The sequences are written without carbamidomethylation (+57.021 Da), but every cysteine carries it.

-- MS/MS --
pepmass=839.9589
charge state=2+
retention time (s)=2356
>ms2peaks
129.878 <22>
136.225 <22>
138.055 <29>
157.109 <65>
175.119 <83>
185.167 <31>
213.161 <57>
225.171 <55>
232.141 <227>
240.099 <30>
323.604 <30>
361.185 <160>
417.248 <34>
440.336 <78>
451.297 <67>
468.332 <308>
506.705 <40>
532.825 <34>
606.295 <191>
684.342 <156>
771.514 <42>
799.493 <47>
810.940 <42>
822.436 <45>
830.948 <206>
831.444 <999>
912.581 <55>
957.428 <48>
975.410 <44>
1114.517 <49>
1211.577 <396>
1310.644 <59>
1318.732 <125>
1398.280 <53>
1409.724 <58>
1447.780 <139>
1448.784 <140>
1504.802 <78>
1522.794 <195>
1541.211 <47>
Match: RIVVPPHLGYGEEGR (prob. 99%)
Mods: none; Precursor mass error: +4.9 ppm; Protein: Peptidyl-prolyl cis-trans isomerase FKBP9 (FKBP9, O95302); Protein positions: 332-346; Species: Homo sapiens; Observed mass: 1677.903 Da
Peak identities:
- 175.119: y(1)
- 232.141: y(2)
- 361.185: y(3)
- 1211.577: y(11)
- 606.295: y(11)^2
- 1310.644: y(12)
- 1409.724: y(13)
- 1522.794: y(14)
- 468.332: b(4)
- 799.493: b(7)
- 912.581: b(8)
- 1318.732: b(12)
- 1447.780: b(13)
- 1504.802: b(14)
- 157.109: y(1)-H2O
- 440.336: a(4)
- 830.948: p-H2O^2
- 831.444: p-NH3^2
- 185.167: int(IV-CO)
- 213.161: int(IV)
- 1448.784: b(13) isotope

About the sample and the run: This one is from Homo sapiens. Protease used: trypsin. Precursor fragmentation: HCD.